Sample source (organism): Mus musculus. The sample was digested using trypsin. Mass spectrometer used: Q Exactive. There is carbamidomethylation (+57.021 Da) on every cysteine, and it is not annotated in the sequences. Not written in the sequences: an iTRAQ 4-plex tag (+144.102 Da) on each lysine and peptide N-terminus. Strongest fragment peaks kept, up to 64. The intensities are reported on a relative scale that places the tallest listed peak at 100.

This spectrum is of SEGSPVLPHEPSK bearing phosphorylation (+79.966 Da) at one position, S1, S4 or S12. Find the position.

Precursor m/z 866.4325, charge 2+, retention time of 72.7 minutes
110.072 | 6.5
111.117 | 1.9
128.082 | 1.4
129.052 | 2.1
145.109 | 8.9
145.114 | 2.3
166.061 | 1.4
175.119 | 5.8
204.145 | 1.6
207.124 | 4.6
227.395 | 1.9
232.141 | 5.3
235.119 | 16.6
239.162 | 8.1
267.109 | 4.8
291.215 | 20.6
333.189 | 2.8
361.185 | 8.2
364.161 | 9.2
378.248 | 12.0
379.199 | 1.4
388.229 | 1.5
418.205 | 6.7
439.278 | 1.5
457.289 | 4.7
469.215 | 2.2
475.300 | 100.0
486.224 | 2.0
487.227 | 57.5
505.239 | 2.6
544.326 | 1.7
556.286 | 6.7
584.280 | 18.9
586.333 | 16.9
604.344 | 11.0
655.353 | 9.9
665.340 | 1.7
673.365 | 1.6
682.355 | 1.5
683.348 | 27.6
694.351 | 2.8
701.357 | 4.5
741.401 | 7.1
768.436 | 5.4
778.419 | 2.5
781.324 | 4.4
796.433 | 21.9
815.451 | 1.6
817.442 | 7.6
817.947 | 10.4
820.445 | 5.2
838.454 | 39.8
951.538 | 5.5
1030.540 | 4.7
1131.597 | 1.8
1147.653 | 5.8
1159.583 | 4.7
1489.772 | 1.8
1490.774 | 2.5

S4, not S1, is consistent with b1 at 232.141, b2 at 361.185 and b3 at 418.205. The modification must be on S4, not on S12, to fit y2 at 378.248, y3 at 475.300 and y6 at 838.454. Localized to S4: SEGS(+79.97)PVLPHEPSK.

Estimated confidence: 0.99
Assigned peaks: 110.072 imm(H), 145.109 tag ion, 204.145 a1, 207.124 internal PH-CO, 232.141 b1, 235.119 internal PH, 267.109 internal HE, 291.215 y1, 333.189 a2, 361.185 b2, 364.161 internal PHE, 378.248 y2, 418.205 b3, 457.289 y3-H2O, 475.300 y3, 487.227 b4-H3PO4, 544.326 internal PVLPH, 584.280 b5-H3PO4, 586.333 y4-H2O, 604.344 y4, 673.365 internal PVLPHE, 683.348 b6-H3PO4, 741.401 y5, 781.324 b6, 796.433 b7-H3PO4, 817.442 parent-H3PO4 2+, 817.947 parent-H3PO4 2+ 13C, 820.445 y6-H2O, 838.454 y6, 951.538 y7, 1030.540 b9-H3PO4, 1147.653 y9, 1159.583 b10-H3PO4